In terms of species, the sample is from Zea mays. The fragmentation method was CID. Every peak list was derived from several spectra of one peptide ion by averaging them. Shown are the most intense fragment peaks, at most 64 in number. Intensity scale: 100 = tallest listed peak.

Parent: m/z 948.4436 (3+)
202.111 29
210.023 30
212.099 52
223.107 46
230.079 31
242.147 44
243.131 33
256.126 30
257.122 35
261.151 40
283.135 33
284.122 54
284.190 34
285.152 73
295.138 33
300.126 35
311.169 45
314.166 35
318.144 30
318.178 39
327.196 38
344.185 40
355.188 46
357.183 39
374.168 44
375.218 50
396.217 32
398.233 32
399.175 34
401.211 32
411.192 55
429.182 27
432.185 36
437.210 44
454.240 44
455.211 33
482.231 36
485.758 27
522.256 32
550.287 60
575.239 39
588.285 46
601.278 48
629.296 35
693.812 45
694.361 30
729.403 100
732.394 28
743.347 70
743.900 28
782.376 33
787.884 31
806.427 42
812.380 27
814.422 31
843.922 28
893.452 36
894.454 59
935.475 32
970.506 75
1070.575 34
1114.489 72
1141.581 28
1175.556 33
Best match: NAVLQNGDPNAYEVMLSNMMTLFDR 90%
Modified residues: none | Calculated mass: 2842.3088 Da | Explained intensity: 13% | Bonds covered: 7 of 24 | Order not shown by the fragments: N1-V3, Q5-D8, P9-L16, S17-M19, M20-T21, F23-R25
Fragment ions:
285.152: b_3
398.233: b_4
437.210: y_3
550.287: y_4
782.376: y_6
812.380: b_8
1114.489: y_9